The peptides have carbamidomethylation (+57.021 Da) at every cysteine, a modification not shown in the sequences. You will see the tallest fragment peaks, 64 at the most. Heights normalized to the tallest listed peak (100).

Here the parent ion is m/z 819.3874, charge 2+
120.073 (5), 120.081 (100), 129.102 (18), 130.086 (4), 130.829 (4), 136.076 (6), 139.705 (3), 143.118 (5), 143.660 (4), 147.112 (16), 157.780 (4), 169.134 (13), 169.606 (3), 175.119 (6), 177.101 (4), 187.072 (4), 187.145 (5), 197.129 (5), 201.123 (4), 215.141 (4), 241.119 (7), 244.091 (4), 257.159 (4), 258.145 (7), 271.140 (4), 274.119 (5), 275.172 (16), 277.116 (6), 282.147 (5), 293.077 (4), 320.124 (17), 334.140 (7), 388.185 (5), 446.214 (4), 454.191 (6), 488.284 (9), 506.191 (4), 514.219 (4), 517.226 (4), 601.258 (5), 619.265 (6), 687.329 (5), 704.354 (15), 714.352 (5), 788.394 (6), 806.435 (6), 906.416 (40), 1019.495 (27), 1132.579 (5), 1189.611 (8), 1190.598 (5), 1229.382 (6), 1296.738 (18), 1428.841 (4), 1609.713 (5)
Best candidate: DGFEGLLSDTDNVQK, confident, 99%
Elemental formula: C69H108N18O28 | Error: +1.3 ppm | Cleavages seen: 9 of 14 | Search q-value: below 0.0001 | Precursor neutral mass: 1636.760 Da
Labelled peaks: [(120.081, "imm. F"), (906.416, "y8"), (1019.495, "y9"), (129.102, "y1-H2O"), (320.124, "b3"), (147.112, "y1"), (275.172, "y2"), (704.354, "y6"), (488.284, "y4"), (1189.611, "y11"), (334.140, "GFE internal"), (258.145, "y2-NH3"), (277.116, "FE internal"), (619.265, "b6"), (714.352, "b7-H2O"), (601.258, "b6-H2O"), (687.329, "y6-NH3"), (1132.579, "y10"), (201.123, "LS internal"), (187.072, "EG internal"), (130.086, "y1-NH3"), (257.159, "y2-H2O"), (506.191, "b5")]

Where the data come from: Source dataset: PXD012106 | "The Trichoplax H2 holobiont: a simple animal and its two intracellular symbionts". The material is from Trichoplax sp. H2. Sample conditions: material: whole animals. The digestion used trypsin. Run on Q Exactive, fragmented with HCD.